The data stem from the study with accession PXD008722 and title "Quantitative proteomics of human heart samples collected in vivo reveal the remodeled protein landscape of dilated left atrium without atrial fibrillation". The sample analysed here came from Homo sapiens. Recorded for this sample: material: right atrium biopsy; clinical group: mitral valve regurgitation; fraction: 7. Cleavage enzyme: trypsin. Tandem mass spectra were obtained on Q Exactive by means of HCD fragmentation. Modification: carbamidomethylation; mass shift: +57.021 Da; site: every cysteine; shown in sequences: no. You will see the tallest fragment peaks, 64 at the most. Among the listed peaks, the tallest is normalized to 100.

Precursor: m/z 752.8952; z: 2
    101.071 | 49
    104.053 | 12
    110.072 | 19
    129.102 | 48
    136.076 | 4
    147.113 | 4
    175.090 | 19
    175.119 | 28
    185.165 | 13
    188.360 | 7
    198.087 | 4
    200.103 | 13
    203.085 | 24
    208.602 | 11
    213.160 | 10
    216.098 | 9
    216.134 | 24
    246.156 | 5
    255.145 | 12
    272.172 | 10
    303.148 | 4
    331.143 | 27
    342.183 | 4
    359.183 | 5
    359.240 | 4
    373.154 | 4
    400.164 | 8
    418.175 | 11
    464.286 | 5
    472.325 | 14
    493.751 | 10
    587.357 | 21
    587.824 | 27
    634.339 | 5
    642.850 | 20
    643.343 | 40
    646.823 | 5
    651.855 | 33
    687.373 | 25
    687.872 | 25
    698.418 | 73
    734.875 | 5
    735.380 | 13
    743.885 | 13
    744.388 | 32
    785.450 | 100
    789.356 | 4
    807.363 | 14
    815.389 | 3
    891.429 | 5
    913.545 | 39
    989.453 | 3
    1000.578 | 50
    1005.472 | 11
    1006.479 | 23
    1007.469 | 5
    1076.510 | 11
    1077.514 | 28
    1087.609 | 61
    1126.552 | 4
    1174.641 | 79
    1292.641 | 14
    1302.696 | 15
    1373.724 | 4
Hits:
  MAQSSSKSPELLAR (0.99)
Molecular formula: C62H109N19O22S
Theoretical neutral mass: 1503.7715 Da
Mass error: +2.9 ppm
Backbone bonds with an ion: 12 of 13
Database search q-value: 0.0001
Source protein: Cullin-1 (CUL1, Q13616)
Species: Homo sapiens
Observed mass: 1503.776 Da
Order taken from the database: P9-E10
Fragment matches: 101.071 (immonium Q), 104.053 (immonium M), 175.090 (a2+), 175.119 (y1+), 198.087 (int(QS-H2O)), 200.103 (int(AQ)), 203.085 (b2+), 216.098 (int(QS)), 216.134 (int(SK)), 246.156 (y2+), 303.148 (a3+), 331.143 (b3+), 359.240 (y3+), 400.164 (b4-H2O+), 418.175 (b4+), 472.325 (y4+), 587.824 (y11++), 642.850 (y12-H2O++), 643.343 (y12-NH3++), 651.855 (y12++), 687.373 (y13++), 687.872 (y13++ M+1), 698.418 (y6+), 743.885 (parent-H2O++), 785.450 (y7+), 789.356 (b8-H2O+), 807.363 (b8+), 913.545 (y8+), 1000.578 (y9+), 1087.609 (y10+), 1174.641 (y11+), 1302.696 (y12+), 1373.724 (y13+)